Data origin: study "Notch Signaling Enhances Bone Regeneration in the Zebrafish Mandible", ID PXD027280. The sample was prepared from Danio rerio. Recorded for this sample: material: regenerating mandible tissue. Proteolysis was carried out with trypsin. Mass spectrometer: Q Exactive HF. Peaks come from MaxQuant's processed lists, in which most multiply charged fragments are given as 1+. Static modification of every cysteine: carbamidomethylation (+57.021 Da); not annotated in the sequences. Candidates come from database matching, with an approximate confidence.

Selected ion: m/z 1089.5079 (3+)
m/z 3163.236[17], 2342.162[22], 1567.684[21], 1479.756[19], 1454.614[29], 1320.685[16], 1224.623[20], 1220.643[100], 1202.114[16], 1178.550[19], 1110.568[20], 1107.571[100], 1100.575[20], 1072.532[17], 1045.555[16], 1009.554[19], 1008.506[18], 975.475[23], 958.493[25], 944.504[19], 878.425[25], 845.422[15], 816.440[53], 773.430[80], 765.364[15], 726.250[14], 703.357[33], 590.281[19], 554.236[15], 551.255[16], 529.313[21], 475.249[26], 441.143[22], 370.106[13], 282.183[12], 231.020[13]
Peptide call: VSWQEPHCESDVLGYCVLYQLIN[Deamidated]GGDVK
How sure: 90%
Molecular formula: C144H216N36O47S2 | Monoisotopic mass: 3265.5060 Da | Mass error: -1.3 ppm | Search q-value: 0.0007 | Protein: Integrin beta-4 isoform X1 (itgb4, A0AC58G6C8) | Organism: Danio rerio
What each peak is:
m/z 475.249: y5
m/z 590.281: y6
m/z 703.357: y7
m/z 726.250: internal-PHCESD
m/z 816.440: y8
m/z 944.504: y9
m/z 1107.571: y10
m/z 1220.643: y11
m/z 1454.614: b12
m/z 1479.756: y13
m/z 1567.684: b13